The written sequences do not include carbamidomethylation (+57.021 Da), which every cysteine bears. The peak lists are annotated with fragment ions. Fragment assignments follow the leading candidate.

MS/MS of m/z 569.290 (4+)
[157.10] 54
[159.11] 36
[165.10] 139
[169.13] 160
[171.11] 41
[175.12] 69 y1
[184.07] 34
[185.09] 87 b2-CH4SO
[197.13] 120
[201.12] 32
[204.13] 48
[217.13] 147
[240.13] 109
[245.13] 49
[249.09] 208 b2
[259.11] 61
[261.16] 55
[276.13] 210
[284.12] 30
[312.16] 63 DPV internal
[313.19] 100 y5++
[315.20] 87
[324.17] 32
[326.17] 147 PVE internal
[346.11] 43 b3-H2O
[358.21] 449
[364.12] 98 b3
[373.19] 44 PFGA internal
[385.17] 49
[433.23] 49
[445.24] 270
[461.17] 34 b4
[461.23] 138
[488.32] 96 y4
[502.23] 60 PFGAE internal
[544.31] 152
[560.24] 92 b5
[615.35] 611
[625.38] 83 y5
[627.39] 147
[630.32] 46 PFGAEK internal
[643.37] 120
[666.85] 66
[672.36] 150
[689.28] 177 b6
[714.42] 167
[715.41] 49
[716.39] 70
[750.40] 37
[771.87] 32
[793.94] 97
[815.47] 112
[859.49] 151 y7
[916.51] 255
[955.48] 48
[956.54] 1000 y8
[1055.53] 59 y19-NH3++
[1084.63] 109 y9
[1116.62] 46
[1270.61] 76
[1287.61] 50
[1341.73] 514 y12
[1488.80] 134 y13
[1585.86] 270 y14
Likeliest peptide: M[Oxidation]TDPVEPFGAEKPPHHTVLR [near certain]
Modified residues: oxidation on M1
Calculated monoisotopic mass: 2273.1263 Da
Intensity explained: 44%
Bonds covered: 13 of 19
Neutral mass: 2273.131 Da
Order not fixed by the main ion series: M1-T2, G9-E11, P14-H15, T17-L19
Apparently also in the isolation window: FQVSESITTSPSKPAK, 3+, precursor 569.64. Ions: 276.13: b2, 315.20: y3, 714.42: y7, 815.47: y8, 916.51: y9, 1116.62: y11

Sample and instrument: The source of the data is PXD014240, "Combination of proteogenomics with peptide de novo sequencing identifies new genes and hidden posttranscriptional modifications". Sample organism: Sordaria macrospora. The sample: strain: R19027 (wild type); genotype: wild type; genome: PRJNA391581; material: mycelium; time: 7 days; medium: BMM liquid medium; method: trypsin digestion, pH 8. Proteolysis: trypsin.